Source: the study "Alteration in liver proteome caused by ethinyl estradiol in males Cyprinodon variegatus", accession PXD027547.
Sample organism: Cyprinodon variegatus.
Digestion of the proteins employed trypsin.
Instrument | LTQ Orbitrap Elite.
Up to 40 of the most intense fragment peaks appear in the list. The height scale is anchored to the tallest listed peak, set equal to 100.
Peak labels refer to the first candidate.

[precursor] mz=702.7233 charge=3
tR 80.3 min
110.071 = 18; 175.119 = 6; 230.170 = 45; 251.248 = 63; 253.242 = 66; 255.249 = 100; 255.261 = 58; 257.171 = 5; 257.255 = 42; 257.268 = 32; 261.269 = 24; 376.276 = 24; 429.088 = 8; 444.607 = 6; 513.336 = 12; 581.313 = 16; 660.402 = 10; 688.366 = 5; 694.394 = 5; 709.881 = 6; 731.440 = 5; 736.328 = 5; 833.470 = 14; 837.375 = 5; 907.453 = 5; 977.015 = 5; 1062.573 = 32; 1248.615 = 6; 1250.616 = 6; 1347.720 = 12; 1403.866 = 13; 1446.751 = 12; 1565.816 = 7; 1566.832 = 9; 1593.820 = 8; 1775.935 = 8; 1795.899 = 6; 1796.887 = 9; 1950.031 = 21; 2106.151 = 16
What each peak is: {"376.276": "y1", "513.336": "y2", "257.171": "y2++", "660.402": "y3", "731.440": "y4", "1775.935": "y13", "581.313": "b3", "694.394": "b4", "1062.573": "b7", "688.366": "b10++", "1446.751": "b11", "1593.820": "b12", "833.470": "b5-NH3", "2106.151": "p", "110.071": "imm. H", "230.170": "tag ion"}
Proposed sequence: (tmt)-TYSIRPDQNAAFHK(tmt) (almost certain, 99%)
Modified residues: a TMT 6/10/11-plex tag on the N-terminus and a TMT 6/10/11-plex tag on K14
Mass error: +2.7 ppm
Bonds covered: 8 of 13
From protein: Nipsnap homolog 3A (C. elegans) (A0A3Q2DSA3)